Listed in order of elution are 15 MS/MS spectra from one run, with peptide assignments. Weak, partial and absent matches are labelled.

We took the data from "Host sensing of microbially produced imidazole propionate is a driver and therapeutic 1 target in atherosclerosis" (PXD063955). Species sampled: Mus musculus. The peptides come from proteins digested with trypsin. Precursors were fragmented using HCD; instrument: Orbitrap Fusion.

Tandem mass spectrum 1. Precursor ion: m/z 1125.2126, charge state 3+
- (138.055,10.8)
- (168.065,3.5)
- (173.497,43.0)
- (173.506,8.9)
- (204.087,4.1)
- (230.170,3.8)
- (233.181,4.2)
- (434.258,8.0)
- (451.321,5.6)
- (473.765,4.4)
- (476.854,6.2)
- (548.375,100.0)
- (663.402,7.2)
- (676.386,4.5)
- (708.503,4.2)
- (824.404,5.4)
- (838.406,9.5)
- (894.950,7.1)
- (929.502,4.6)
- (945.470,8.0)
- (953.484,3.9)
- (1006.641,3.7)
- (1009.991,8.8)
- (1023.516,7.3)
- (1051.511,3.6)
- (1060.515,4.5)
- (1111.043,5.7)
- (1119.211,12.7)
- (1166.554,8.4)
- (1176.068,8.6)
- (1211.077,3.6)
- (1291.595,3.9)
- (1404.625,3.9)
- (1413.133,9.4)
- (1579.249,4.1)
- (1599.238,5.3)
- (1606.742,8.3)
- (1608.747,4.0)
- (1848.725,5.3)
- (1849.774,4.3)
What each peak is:
  548.375 y2
  1119.211 precursor-NH3 3+
  838.406 b11 2+
  1413.133 b21 2+
  1009.991 b14 2+
  1166.554 b17-H2O 2+
  434.258 b1
  945.470 b13 2+
  1023.516 y6
  663.402 y3
  894.950 b12 2+
  1111.043 b16 2+
  451.321 y1
  929.502 b5-NH3
  676.386 b3
  1060.515 b15 2+
  473.765 b5 2+
  1404.625 b21-NH3 2+
  1051.511 b15-H2O 2+
  1211.077 b18 2+
Peptide: [TMTpro]-ELENRPQENTC[Carbamidomethyl]ITETTEAC[Carbamidomethyl]EDPK[TMTpro] isolated at M+1 (confident, 99%)
Molecular formula: C126[13C]14H228N34[15N]4O53S2; Share of listed intensity explained: 61%

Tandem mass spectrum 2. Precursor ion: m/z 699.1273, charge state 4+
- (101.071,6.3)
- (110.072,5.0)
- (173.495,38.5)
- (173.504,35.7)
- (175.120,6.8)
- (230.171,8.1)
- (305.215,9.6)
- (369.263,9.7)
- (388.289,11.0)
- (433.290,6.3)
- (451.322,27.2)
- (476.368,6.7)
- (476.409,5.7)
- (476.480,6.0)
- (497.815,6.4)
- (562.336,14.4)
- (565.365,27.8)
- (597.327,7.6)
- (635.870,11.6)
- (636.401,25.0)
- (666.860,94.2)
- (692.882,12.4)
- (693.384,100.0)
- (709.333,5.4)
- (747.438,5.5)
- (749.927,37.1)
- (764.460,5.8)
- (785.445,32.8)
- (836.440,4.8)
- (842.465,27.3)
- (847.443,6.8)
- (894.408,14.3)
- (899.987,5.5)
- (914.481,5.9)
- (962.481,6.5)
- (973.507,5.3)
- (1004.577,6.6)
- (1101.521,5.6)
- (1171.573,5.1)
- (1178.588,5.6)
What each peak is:
  693.384 b6 2+
  749.927 b7 2+
  785.445 b8 2+
  565.365 y2
  842.465 b9 2+
  451.322 y1
  636.401 y3
  562.336 b4 2+
  635.870 b5 2+
  369.263 b1 2+
  305.215 tag ion
  497.815 b3 2+
  101.071 Imm-Q
  433.290 b2 2+
  764.460 y4
  747.438 y4-NH3
  899.987 b10 2+
Peptide: [TMTpro]-K[TMTpro]QEEFDIANN[Deamidated]GSSQANK[TMTpro] (probable, 85%)
Molecular formula: C101[13C]21H196N26[15N]6O41; Share of listed intensity explained: 54%

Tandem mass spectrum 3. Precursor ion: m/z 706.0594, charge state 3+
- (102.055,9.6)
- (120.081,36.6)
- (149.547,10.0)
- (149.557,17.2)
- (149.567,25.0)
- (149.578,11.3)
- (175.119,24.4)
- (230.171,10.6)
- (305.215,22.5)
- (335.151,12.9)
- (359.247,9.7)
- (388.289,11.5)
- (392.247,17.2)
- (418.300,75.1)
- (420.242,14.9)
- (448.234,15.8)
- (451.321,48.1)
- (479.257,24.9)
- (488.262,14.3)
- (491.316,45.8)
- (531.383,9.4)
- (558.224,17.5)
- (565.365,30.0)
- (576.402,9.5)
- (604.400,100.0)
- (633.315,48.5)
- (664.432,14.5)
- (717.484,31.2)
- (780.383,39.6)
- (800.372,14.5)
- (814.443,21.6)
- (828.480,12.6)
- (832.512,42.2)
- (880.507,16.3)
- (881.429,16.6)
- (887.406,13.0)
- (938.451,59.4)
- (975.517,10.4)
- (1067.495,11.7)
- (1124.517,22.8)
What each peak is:
  418.300 b1
  451.321 y1
  120.081 Imm-F
  565.365 y2
  305.215 tag ion
  558.224 internal-PPSEM[Oxidation]
  880.507 y5
  664.432 y3
  828.480 b5
  975.517 b6
  102.055 Imm-E
Peptide: [TMTpro]-IPPSEM[Oxidation]FLSEVNK[TMTpro] isolated at M+1 (confident, 99%)
Molecular formula: C83[13C]14H157N17[15N]4O28S; Share of listed intensity explained: 29%

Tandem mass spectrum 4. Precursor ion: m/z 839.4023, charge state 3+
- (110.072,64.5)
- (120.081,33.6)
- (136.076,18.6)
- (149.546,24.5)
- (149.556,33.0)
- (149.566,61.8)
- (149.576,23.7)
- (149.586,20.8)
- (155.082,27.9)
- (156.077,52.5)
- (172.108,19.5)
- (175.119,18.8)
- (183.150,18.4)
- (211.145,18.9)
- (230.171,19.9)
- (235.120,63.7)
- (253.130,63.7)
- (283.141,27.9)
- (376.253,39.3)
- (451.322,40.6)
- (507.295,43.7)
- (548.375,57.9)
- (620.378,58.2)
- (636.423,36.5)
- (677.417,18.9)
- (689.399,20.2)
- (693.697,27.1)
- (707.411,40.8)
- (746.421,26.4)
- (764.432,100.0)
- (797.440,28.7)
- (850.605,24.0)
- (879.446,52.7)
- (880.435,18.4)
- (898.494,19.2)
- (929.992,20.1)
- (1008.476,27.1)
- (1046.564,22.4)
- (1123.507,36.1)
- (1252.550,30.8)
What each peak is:
  764.432 b5
  620.378 b3
  507.295 b2
  707.411 b4
  376.253 b1
  1123.507 y9
  120.081 Imm-F
  1252.550 y10
  283.141 internal-PGQ
  1008.476 y8
  746.421 b5-H2O
  1046.564 b8
  689.399 b4-H2O
  175.119 y1
Peptide: [TMTpro]-AMLSGPGQFAEN[Deamidated]ETNEVNFR (probable, 95%)
Molecular formula: C102[13C]7H167N27[15N]2O37S; Share of listed intensity explained: 37%

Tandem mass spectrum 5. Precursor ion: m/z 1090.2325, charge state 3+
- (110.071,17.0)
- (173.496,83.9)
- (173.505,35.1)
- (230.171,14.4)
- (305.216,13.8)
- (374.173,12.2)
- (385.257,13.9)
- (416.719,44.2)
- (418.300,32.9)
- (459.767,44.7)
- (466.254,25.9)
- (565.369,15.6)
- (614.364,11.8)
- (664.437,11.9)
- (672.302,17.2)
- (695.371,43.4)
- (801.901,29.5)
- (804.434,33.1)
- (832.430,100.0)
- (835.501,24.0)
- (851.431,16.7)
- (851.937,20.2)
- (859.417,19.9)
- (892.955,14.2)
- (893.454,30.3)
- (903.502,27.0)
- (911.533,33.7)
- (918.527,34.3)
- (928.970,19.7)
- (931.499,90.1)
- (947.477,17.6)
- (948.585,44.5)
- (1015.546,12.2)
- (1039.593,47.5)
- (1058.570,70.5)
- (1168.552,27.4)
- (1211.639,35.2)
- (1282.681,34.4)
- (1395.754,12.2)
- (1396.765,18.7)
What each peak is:
  832.430 b5
  931.499 b6
  1039.593 y9
  416.719 b5 2+
  695.371 b4
  1211.639 y11
  1282.681 y12
  911.533 y8
  804.434 a5
  893.454 b14-H2O 2+ 13C
  801.901 b12 2+
  903.502 a6
  466.254 b6 2+
  851.937 b13 2+ 13C
  928.970 b15-NH3 2+
  1396.765 y13 13C
  672.302 internal-PN[Deamidated]SPFQ
  110.071 Imm-H
  851.431 b13 2+
  892.955 b14-H2O 2+
  385.257 y3
  305.216 tag ion
  1395.754 y13
  614.364 y5
Peptide: [TMTpro]-FGGEHVPN[Deamidated]SPFQVTALAGDQPTVQTPLR (possible, 60%); [TMTpro]-FGGEHVPNSPFQ[Deamidated]VTALAGDQPTVQTPLR (unlikely, 25%)
Same sequence; the site is what is uncertain.

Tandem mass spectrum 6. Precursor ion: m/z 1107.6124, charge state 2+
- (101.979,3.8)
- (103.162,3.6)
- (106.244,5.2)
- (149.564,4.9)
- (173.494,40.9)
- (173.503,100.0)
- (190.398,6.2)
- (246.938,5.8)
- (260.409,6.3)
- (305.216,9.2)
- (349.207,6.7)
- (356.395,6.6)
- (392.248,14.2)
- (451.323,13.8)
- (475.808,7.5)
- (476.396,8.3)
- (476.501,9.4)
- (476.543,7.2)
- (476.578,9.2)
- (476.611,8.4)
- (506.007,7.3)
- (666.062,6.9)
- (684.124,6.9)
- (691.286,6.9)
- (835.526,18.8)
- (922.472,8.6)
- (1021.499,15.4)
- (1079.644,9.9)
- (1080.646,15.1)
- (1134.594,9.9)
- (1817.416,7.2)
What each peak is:
  835.526 y5
  1021.499 b7
  1080.646 y7 13C
  392.248 b1
  451.323 y1
  1079.644 y7
  1134.594 b8
  305.216 tag ion
Peptide: [TMTpro]-SPDC[Carbamidomethyl]SVALPFPSISK[TMTpro] isolated at M+1 (probable, 90%)
Molecular formula: C87[13C]14H163N19[15N]4O29S; Share of listed intensity explained: 27%

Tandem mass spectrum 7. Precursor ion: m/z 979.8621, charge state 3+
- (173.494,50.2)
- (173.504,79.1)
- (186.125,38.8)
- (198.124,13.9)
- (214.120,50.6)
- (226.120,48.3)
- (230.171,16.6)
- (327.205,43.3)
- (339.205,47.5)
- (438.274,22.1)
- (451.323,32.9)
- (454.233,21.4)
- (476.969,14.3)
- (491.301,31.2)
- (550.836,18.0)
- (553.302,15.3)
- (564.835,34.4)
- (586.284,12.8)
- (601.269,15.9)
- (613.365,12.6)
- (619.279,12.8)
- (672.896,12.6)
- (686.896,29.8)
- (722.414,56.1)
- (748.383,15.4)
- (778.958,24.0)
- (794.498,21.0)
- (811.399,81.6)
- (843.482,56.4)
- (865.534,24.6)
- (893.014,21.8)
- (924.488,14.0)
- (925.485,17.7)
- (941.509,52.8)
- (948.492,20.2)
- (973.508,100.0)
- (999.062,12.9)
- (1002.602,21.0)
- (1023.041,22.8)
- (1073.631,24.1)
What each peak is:
  973.508 y17 2+
  941.509 y17-CH4SO 2+
  214.120 b2
  339.205 internal-PQL
  327.205 b3
  186.125 a2
  451.323 y1
  865.534 y5
  1073.631 y7
  1023.041 y18 2+
  438.274 internal-PQLV
  454.233 internal-LDPQ
  1002.602 y6
  794.498 y4
  613.365 y9-H2O 2+
Peptide: NVLLDPQLVPGGGASEM[Oxidation]AVAHALTEK[TMTpro] (possible, 60%); NVLLDPQLVP[Oxidation]GGGASEMAVAHALTEK[TMTpro] (unlikely, 30%)
Same sequence; the site is what is uncertain.

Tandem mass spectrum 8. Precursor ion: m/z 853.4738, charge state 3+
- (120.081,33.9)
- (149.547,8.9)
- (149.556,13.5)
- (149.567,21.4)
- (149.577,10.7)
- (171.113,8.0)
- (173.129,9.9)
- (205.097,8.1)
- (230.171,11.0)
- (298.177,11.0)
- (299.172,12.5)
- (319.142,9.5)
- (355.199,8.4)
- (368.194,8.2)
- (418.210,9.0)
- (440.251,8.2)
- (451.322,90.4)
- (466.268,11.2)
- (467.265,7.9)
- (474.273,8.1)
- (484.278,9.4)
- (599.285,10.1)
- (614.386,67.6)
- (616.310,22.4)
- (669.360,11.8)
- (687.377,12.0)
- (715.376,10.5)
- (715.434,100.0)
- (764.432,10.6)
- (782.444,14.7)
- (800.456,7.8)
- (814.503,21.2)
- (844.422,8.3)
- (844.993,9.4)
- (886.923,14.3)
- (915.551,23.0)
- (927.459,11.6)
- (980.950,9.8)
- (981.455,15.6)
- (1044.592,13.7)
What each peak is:
  715.434 y3
  451.322 y1
  614.386 y2
  120.081 Imm-F
  915.551 y5
  616.310 internal-PTVGFN
  814.503 y4
  782.444 b8-H2O
  1044.592 y6
  299.172 b3
  687.377 b7
  669.360 b7-H2O
  298.177 internal-PTV
  319.142 internal-GFN
  418.210 internal-VGFN
  355.199 internal-PTVG
  368.194 b4-H2O
  205.097 internal-GF
  171.113 b2
  467.265 b5-H2O
  800.456 b8
Peptide: LGQSVTTIPTVGFNVETVTYK[TMTpro] (confident, 99%)
Molecular formula: C110[13C]7H189N25[15N]2O36; Share of listed intensity explained: 70%

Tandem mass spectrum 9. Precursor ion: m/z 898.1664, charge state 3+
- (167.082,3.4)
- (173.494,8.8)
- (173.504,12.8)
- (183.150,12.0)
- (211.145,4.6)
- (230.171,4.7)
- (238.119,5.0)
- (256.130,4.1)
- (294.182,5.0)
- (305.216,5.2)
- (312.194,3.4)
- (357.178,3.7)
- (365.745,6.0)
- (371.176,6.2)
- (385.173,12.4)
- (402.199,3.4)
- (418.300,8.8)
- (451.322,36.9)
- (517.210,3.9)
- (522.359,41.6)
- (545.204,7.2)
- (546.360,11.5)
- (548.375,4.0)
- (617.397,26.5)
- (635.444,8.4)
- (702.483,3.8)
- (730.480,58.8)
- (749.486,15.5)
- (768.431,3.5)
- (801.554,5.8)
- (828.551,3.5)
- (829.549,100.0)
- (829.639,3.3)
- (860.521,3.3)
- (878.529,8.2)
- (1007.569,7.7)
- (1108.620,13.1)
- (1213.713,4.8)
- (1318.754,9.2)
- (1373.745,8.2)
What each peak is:
  829.549 b5
  730.480 b4
  522.359 y2
  451.322 y1
  617.397 b3
  749.486 y4
  1108.620 y7
  385.173 internal-PSAE
  183.150 internal-PI-CO
  546.360 b2
  1318.754 y9
  418.300 b1
  635.444 y3
  1373.745 b10
  878.529 y5
  1007.569 y6
  545.204 internal-PSAEC[Carbamidomethyl]
  371.176 internal-C[Carbamidomethyl]PI
  801.554 a5
  305.216 tag ion
  294.182 internal-PIT-H2O
  238.119 internal-PSA-H2O
  1213.713 b9
  211.145 internal-PI
  256.130 internal-PSA
  702.483 a4
  357.178 internal-ENL
  312.194 internal-PIT
  860.521 y5-H2O
Peptide: [TMTpro]-LQALVPSAEC[Carbamidomethyl]PITEENLAK[TMTpro] isolated at M+1 (confident, 99%)
Molecular formula: C106[13C]14H201N25[15N]4O37S; Share of listed intensity explained: 89%

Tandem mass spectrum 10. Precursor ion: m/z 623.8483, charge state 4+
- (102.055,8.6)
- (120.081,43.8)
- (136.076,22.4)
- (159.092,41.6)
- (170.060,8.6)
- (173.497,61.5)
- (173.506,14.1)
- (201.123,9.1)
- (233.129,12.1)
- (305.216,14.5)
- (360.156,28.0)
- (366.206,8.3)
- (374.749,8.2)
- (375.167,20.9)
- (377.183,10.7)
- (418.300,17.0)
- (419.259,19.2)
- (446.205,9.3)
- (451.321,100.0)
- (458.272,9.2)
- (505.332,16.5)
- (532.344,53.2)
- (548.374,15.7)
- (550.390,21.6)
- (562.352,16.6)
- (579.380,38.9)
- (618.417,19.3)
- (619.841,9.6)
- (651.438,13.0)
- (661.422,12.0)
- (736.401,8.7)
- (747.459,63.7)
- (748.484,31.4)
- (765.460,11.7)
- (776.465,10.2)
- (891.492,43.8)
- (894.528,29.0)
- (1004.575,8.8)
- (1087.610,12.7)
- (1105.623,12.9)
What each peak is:
  451.321 y1
  747.459 b4
  120.081 Imm-F
  748.484 y4
  894.528 b5
  136.076 Imm-Y
  550.390 y2
  375.167 internal-PYN
  618.417 b3
  418.300 b1
  505.332 b2
  305.216 tag ion
  651.438 y3
  446.205 internal-PYNA
  201.123 internal-SL
  102.055 Imm-E
  374.749 y4 2+
Peptide: [TMTpro]-LSLEFPSGYPYNAPTVK[TMTpro] isolated at M+1 (probable, 95%)
Molecular formula: C105[13C]14H181N21[15N]4O32; Share of listed intensity explained: 49%

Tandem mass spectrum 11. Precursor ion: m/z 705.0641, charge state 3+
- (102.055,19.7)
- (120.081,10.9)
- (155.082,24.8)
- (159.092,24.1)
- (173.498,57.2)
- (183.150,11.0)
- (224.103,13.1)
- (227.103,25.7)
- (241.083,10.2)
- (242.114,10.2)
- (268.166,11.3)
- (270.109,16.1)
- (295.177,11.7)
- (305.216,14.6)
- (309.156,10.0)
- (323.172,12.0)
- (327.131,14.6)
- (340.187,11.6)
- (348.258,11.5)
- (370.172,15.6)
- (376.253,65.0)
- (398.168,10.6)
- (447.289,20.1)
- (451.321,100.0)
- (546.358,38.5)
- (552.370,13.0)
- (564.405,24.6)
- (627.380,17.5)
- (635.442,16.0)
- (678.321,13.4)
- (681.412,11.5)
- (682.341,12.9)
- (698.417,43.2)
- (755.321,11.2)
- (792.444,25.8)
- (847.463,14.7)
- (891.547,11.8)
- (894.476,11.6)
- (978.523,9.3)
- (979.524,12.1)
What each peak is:
  451.321 y1
  792.444 b5
  159.092 Imm-W
  102.055 Imm-E
  305.216 tag ion
  552.370 y2
  979.524 b6 13C
  891.547 y5
  340.187 internal-LEP
  681.412 y3
  978.523 b6
Peptide: [TMTpro]-TGVTEWLEPLETK[TMTpro] isolated at M+2 (probable, 90%)
Molecular formula: C84[13C]14H157N17[15N]4O29; Share of listed intensity explained: 31%

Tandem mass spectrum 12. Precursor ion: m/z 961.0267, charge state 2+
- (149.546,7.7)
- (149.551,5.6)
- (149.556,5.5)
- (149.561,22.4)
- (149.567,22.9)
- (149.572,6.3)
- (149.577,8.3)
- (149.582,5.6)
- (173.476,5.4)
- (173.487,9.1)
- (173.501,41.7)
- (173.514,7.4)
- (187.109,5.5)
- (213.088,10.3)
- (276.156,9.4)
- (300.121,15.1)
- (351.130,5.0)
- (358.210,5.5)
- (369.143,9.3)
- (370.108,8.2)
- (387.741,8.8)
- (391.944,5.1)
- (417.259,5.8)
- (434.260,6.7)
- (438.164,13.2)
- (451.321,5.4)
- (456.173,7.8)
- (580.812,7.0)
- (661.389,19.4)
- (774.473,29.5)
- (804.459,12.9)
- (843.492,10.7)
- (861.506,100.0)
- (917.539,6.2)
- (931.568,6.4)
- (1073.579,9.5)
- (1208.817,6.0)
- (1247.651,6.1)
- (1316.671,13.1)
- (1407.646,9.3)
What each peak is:
  861.506 b5
  774.473 b4
  661.389 b3
  300.121 internal-SPD
  1316.671 b10-H2O
  843.492 b5-H2O
  213.088 internal-PD
  1073.579 b7
  276.156 y3
  434.260 b1
  1247.651 b9
  187.109 internal-SV
Peptide: [TMTpro]-EINLSPDSSSVIVSGL (probable, 90%)
Molecular formula: C77[13C]7H142N18[15N]2O30; Share of listed intensity explained: 47%

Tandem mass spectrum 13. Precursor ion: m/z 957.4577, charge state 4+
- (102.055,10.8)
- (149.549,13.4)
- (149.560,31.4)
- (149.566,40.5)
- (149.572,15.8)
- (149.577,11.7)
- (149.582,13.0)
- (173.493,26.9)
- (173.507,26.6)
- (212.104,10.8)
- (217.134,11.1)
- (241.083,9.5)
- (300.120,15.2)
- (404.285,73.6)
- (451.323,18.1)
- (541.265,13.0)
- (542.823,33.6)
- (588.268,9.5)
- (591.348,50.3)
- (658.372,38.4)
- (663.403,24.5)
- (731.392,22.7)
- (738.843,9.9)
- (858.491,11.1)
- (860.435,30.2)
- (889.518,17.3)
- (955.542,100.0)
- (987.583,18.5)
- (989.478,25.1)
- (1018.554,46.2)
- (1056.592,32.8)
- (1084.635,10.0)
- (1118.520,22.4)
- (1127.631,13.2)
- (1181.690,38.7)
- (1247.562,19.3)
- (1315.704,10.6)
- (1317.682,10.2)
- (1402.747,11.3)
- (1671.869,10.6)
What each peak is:
  955.542 y8
  404.285 b1
  658.372 y5
  1056.592 y9
  860.435 b5
  989.478 b6
  731.392 b4
  1118.520 b7
  1247.562 b8
  1127.631 y10
  1402.747 y13
  858.491 y7
  102.055 Imm-E
  1315.704 y12
  588.268 internal-PFVED
Peptide: [TMTpro]-VPDDEEEEQTC[Carbamidomethyl]PFVEDVTSTSATPSLPLC[Carbamidomethyl]LR isolated at M+1 (probable, 90%)
Molecular formula: C156[13C]7H258N38[15N]2O61S2; Share of listed intensity explained: 45%

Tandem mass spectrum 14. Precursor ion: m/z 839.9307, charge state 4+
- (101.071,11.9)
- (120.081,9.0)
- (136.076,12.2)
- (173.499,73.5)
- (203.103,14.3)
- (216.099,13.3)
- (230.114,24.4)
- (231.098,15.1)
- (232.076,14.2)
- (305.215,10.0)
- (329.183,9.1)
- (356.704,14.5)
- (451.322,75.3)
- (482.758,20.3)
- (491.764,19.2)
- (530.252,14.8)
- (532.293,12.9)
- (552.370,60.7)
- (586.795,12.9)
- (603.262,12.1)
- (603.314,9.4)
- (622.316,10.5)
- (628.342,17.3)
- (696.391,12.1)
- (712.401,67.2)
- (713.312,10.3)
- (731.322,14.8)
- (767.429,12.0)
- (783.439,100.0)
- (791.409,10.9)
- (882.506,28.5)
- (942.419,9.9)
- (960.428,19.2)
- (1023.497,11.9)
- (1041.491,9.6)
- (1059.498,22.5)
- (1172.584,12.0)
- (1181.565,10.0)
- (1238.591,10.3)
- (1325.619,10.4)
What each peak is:
  783.439 y4
  451.322 y1
  712.401 y3
  552.370 y2
  882.506 y5
  230.114 internal-QT
  1059.498 b10
  960.428 b9
  231.098 b2
  731.322 b7
  356.704 y3 2+
  203.103 a2
  232.076 internal-C[Carbamidomethyl]A
  216.099 internal-SQ
  603.262 b6
  1172.584 b11
  101.071 Imm-Q
  713.312 b7-H2O
  305.215 tag ion
  942.419 b9-H2O
  1041.491 b10-H2O
  329.183 internal-TQV
Peptide: TEDSGLQTQVIAAATQC[Carbamidomethyl]ALSTSQLVAC[Carbamidomethyl]TK[TMTpro] (probable, 90%)
Molecular formula: C133[13C]7H239N37[15N]2O51S2; Share of listed intensity explained: 66%

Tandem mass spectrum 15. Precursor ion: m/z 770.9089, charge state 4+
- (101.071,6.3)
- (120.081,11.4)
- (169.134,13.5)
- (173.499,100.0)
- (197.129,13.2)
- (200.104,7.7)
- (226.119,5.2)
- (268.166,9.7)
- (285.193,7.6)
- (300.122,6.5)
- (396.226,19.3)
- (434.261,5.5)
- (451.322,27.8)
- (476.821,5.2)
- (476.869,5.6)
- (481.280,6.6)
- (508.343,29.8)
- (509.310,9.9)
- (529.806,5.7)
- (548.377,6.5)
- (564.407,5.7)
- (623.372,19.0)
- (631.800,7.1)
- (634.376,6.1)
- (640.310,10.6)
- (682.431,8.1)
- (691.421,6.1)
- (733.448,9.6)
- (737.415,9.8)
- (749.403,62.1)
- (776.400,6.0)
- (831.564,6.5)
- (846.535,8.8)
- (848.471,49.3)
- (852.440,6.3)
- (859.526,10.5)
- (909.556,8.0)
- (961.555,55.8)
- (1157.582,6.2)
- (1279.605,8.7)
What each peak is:
  749.403 b4
  961.555 b6
  848.471 b5
  508.343 y2
  451.322 y1
  396.226 internal-PVAQ
  623.372 y3
  169.134 internal-PV-CO
  197.129 internal-PV
  640.310 y9 2+
  509.310 internal-PVAQL
  737.415 y4
  268.166 internal-PVA
  1279.605 y9
  200.104 internal-AQ
  631.800 y9-NH3 2+
  300.122 internal-PSD
  852.440 y5
  101.071 Imm-Q
  634.376 b3
  434.261 b1
Peptide: [TMTpro]-ESLDVIPVAQLLSMPSDQDNN[Deamidated]GK[TMTpro] isolated at M+1 (probable, 90%)
Molecular formula: C120[13C]14H221N29[15N]4O46S; Share of listed intensity explained: 63%